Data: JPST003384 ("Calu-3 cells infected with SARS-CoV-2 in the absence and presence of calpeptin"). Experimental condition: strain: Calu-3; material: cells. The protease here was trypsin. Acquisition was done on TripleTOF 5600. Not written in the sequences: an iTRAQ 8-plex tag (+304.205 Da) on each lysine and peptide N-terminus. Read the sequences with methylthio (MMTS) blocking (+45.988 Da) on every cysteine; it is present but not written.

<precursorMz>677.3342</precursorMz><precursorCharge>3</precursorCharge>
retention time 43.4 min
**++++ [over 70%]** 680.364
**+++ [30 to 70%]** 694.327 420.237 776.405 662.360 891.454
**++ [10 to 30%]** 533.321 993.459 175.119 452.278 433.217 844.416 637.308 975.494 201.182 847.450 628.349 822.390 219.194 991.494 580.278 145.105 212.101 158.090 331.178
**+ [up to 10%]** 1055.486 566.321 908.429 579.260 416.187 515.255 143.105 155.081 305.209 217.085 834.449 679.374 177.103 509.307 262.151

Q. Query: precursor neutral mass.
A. 2028.981 Da, i.e. (m/z − 1.00728) × 3.

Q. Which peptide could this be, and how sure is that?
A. DLENAQFSEIQM(ox)ER
Confidence: high, 99%

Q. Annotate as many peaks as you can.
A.
158.090	y1-NH3
175.119	y1
420.237	b1
515.255	y4-CH4SO
533.321	b2
579.260	y4
662.360	b3
776.405	b4
844.416	y7-CH4SO
847.450	b5
908.429	y7
975.494	b6
1055.486	y8